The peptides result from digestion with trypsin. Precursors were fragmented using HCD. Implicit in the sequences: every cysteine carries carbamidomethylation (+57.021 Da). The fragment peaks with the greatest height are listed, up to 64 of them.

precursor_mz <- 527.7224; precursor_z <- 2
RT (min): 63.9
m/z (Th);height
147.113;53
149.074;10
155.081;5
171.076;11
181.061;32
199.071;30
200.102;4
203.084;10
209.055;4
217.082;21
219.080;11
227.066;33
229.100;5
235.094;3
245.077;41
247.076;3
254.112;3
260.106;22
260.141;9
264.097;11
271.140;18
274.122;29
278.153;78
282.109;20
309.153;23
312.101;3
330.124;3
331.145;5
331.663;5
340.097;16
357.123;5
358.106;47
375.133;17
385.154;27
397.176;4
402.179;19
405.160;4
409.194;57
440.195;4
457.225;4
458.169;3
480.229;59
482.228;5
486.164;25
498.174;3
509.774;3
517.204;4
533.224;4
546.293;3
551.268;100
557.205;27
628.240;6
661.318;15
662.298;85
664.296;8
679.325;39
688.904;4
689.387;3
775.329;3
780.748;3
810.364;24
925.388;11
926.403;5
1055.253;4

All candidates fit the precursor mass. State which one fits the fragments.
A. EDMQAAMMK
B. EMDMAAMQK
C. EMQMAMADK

Best fit: A
Ion matches (b and y): 9 for A, 3 for B and 2 for C.

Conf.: very high
Peaks accounted for: 147.113 = y1; 200.102 = int(QA); 203.084 = int(AM); 217.082 = a2; 219.080 = int(DM-CO); 227.066 = b2-H2O; 245.077 = b2; 247.076 = int(DM); 260.106 = int(MQ); 260.141 = y2-H2O; 271.140 = int(QAA); 274.122 = int(AAM); 278.153 = y2; 331.145 = int(MQA); 358.106 = b3-H2O; 375.133 = int(DMQ); 397.176 = y7-NH3(2+); 402.179 = int(MQAA); 405.160 = int(AAMM); 409.194 = y3; 480.229 = y4; 486.164 = b4-H2O; 551.268 = y5; 557.205 = b5-H2O; 628.240 = b6-H2O; 662.298 = y6-NH3; 679.325 = y6; 810.364 = y7; 925.388 = y8